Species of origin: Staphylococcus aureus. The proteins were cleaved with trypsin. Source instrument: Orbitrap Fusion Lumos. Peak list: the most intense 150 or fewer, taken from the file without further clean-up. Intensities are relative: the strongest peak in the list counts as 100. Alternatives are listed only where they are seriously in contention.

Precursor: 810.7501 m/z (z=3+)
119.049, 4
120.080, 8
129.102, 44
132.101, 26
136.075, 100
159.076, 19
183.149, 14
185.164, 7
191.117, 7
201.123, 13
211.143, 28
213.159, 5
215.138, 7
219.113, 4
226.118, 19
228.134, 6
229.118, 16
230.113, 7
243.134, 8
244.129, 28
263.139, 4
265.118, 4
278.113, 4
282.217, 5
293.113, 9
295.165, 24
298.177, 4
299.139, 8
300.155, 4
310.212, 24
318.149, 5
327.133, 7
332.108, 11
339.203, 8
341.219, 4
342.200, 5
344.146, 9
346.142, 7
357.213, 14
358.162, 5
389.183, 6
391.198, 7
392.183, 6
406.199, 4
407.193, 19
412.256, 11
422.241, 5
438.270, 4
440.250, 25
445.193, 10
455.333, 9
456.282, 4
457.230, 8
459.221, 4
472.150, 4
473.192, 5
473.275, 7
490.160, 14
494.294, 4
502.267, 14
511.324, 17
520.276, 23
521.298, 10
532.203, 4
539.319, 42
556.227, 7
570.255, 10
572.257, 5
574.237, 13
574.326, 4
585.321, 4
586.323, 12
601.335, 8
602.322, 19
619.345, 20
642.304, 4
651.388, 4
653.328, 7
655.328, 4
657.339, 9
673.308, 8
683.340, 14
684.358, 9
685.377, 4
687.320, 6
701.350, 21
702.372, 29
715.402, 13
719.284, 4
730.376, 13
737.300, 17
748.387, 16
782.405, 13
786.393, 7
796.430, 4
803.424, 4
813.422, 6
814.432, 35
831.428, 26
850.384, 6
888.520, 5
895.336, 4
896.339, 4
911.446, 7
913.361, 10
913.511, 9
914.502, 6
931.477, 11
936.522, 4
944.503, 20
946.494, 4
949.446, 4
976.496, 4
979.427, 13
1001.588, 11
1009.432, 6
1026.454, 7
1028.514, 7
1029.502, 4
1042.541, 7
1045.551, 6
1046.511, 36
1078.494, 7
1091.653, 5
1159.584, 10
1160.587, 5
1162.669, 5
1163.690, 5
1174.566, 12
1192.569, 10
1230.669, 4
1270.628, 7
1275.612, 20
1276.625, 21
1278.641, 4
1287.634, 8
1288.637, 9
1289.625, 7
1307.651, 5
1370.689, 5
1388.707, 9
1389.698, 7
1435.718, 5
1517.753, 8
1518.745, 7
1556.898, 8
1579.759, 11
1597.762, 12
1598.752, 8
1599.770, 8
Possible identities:
* TGAPLVYELTDDLEVIDKYYL | 99%
PTMs: none | Formula: C113H172N22O37 | Share of listed intensity explained: 47% | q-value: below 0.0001 | Taxon: Staphylococcus aureus | Neutral mass: 2429.228 Da | Residues the ladder does not order: T1-G2, P4-L5, K18-Y19
Fragment ions: immonium Y = 136.075, b6 = 539.319, y6 = 814.432, b7 = 702.372, y1 = 132.101, b8 = 831.428, b5 = 440.250, y2 = 295.165, PLV internal = 310.212, IDKY internal = 520.276, y5 = 701.350, b12 isotope = 1276.625, b12 = 1275.612, b9 = 944.503, PLVYE internal = 602.322, GAP internal = 226.118, b2 = 159.076, DKY internal = 407.193, a6 = 511.324, IDK internal = 357.213, y5-H2O = 683.340, PLVYEL internal = 715.402, y4 = 586.323, a5 = 412.256, TDD internal = 332.108, DKYY internal = 570.255, LTDD internal = 445.193, DDL internal = 344.146, b13 = 1388.707, y7 = 913.511, DLEV internal = 457.230, GAPL internal = 339.203, b14 = 1517.753, y8 = 1042.541, b3 = 230.113, PLVY internal = 473.275, b14 isotope = 1518.745, b8-H2O = 813.422, VYE internal = 392.183, b10 = 1045.551, LEV internal = 342.200, b5-H2O = 422.241, DLE internal = 358.162, b13-H2O = 1370.689, VIDK internal = 456.282, y6-H2O = 796.430, YEL internal = 406.199, a8 = 803.424